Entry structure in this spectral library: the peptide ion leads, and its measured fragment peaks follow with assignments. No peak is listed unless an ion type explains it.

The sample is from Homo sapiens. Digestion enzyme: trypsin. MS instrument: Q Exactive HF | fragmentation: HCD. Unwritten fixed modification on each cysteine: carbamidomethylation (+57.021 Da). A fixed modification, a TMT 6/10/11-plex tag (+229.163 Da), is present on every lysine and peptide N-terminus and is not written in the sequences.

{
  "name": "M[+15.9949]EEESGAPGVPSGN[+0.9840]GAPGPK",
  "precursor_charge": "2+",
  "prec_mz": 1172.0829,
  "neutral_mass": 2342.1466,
  "data": [[155.081, 6, "int PG"], [230.170, 36, "whole tag"], [357.140, 3, "int PSGN[+0.9840]"], [376.275, 7, "y1"], [377.205, 3, "b1"], [414.162, 2, "int PSGN[+0.9840]G"], [442.250, 10, "b2-CH4SO"], [473.328, 36, "y2"], [506.248, 2, "b2"], [530.349, 12, "y3"], [571.293, 15, "b3-CH4SO"], [609.391, 3, "y4-H2O"], [627.403, 100, "y4"], [698.440, 8, "y5"], [700.334, 15, "b4-CH4SO"], [755.461, 43, "y6"], [764.332, 2, "b4"], [787.367, 9, "b5-CH4SO"], [844.388, 28, "b6-CH4SO"], [870.490, 6, "y7"], [908.388, 2, "b6"], [915.425, 40, "b7-CH4SO"], [927.509, 2, "y8"], [951.428, 3, "a7"], [979.423, 8, "b7"], [1069.500, 13, "b9-CH4SO"], [1093.583, 4, "y10-H2O"], [1111.593, 11, "y10"], [1133.500, 4, "b9"], [1168.567, 9, "b10-CH4SO"], [1364.738, 4, "y13"], [1524.702, 2, "b14-CH4SO"], [1525.707, 2, "b14-CH4SO M+1"]]
}
Chance of being right: 99%

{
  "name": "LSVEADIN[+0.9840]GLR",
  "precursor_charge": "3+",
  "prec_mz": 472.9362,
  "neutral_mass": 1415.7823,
  "data": [[112.087, 6, "imm(R-NH3)"], [143.118, 12, "int GL-CO"], [145.061, 7, "int N[+0.9840]G-CO"], [158.092, 21, "y1-NH3"], [171.113, 6, "int GL"], [173.056, 11, "int N[+0.9840]G"], [175.119, 57, "y1"], [187.071, 5, "int AD"], [201.123, 17, "int VE-CO"], [229.118, 5, "int VE"], [230.170, 54, "whole tag"], [271.176, 10, "y2-NH3"], [288.203, 5, "y2"], [315.258, 11, "a1"], [328.198, 8, "y3-NH3"], [343.253, 29, "b1"], [345.224, 100, "y3"], [402.291, 9, "a2"], [412.275, 16, "b2-H2O"], [430.286, 81, "b2"], [442.240, 6, "y4-H2O"], [443.225, 25, "y4-NH3"], [460.251, 95, "y4"], [501.360, 22, "a3"], [511.345, 11, "b3-H2O"], [529.355, 51, "b3"], [573.336, 35, "y5"], [630.403, 14, "a4"], [658.398, 55, "b4"], [688.362, 11, "y6"], [729.434, 9, "b5"], [759.400, 5, "y7"], [826.451, 4, "b6-H2O"], [844.462, 36, "b6"]]
}
Chance of being right: 99%